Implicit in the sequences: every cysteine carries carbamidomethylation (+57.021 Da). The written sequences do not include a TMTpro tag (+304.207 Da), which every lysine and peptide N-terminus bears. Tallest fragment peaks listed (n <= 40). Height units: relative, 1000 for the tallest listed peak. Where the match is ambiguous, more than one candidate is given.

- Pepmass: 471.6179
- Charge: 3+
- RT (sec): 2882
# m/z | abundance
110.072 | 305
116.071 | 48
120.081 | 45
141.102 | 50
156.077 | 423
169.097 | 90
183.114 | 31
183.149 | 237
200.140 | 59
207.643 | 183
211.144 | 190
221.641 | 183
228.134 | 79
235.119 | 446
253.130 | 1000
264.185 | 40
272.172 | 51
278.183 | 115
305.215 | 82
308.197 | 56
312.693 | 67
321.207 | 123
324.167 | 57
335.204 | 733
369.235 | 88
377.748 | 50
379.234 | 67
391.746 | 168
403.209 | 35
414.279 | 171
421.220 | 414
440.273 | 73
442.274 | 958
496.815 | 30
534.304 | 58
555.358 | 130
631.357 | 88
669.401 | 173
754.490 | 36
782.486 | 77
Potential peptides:
  HINLPLPAPH [99%]
Mods: only the fixed ones | Calculated mass: 1411.8261 Da | Error: +4.1 ppm | Matched intensity: 90% | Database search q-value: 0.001 | Protein's organism: Homo sapiens | Measured neutral mass: 1411.832 Da | Peptide ends: one end was not made by the enzyme | Order taken from the database: none
Explained peaks: 110.072 is immonium H, 141.102 is internal PA-28, 156.077 is y1, 169.097 is internal PA, 183.149 is internal LP-28, 200.140 is internal IN-28, 211.144 is internal LP, 221.641 is b1(2+), 228.134 is internal IN, 235.119 is y2-18, 253.130 is y2, 278.183 is b2(2+), 305.215 is whole tag, 308.197 is internal PLP, 324.167 is y3, 335.204 is b3(2+), 379.234 is internal PLPA, 391.746 is b4(2+), 403.209 is y4-18, 414.279 is a1, 421.220 is y4, 440.273 is b5(2+), 442.274 is b1, 496.815 is b6(2+), 534.304 is y5, 555.358 is b2, 631.357 is y6, 669.401 is b3, 754.490 is a4, 782.486 is b4

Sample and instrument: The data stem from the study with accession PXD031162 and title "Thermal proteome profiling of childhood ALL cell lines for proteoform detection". Biological source: Homo sapiens. Sample conditions: material: cells; health: childhood B cell precursor acute lymphoblastic leukemia; extract: soluble protein after heat treatment; fraction: 55. Digestion enzyme: trypsin. Spectra were acquired by HCD fragmentation; the instrument was Q Exactive HF.